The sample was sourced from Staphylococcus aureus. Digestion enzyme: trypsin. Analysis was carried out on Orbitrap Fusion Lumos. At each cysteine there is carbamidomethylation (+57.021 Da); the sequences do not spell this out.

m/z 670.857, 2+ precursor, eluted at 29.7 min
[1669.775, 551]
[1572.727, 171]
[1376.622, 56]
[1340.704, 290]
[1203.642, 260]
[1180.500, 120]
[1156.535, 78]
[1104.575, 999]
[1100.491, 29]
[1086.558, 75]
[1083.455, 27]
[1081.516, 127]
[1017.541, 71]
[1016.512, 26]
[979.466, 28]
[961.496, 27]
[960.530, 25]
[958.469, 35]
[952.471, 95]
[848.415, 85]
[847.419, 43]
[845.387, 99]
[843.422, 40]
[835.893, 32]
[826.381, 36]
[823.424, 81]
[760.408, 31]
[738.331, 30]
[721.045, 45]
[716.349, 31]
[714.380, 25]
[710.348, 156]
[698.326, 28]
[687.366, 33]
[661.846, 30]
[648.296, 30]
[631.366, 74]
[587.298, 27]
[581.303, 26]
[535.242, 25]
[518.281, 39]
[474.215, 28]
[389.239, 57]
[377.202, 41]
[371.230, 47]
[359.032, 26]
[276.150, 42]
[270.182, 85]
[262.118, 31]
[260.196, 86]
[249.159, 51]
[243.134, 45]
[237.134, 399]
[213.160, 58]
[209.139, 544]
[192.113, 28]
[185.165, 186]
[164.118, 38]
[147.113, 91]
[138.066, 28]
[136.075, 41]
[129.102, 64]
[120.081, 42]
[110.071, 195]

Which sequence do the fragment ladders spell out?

In neutral form, the 2+ precursor at m/z 670.857 has a mass of 1339.699 Da.

For the y series, read from the C-terminus and start from water plus a proton (19.018):
y1 147.113: +128.095 = K
y2 260.196: +113.083 = L/I
y3 389.239: +129.043 = E
y4 518.281: +129.042 = E
y5 631.366: +113.085 = L/I
y6 760.408: +129.042 = E
y8 960.530: +200.122 = a gap (could be L/I + S, or T + V, in either order)
y9 1017.541: +57.011 = G
y10 1104.575: +87.034 = S
y11 1203.642: +99.067 = V
Step from the final y ion to the whole peptide (MH+): 137.06 = H

The b series is read from the N-terminus and starts from a proton (1.007):
b2 237.134: +236.127 = a gap (could be H + V, in either order)
b ion 581.303: +344.169 = an unresolved gap
b ion 710.348: +129.045 = E
b ion 823.424: +113.076 = L/I
b ion 952.471: +129.047 = E
b ion 1081.516: +129.045 = E
MH+ less water exceeds the last b ion by 241.18, corresponding to a gap (could be K + L/I, in either order)

The steps fix HVSG[200.122 Da]ELEELK, where a mass stands for residues that they leave open. Read L as L or I.

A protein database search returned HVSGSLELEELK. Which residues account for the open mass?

200.122: SL, 200.116 by calculation
Peptide mass: 1339.698 Da (calculated).

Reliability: secure
What each peak is:
- 147.113: y1
- 260.196: y2
- 389.239: y3
- 518.281: y4
- 631.366: y5
- 760.408: y6
- 960.530: y8
- 1017.541: y9
- 1104.575: y10
- 1203.642: y11
- 237.134: b2
- 581.303: b6
- 710.348: b7
- 823.424: b8
- 952.471: b9
- 1081.516: b10
- 129.102: y1-H2O
- 371.230: y3-H2O
- 1086.558: y10-H2O
- 209.139: a2
- 661.846: parent-H2O^2
- 1340.704: parent
- 243.134: internal LE
- 110.071: immonium H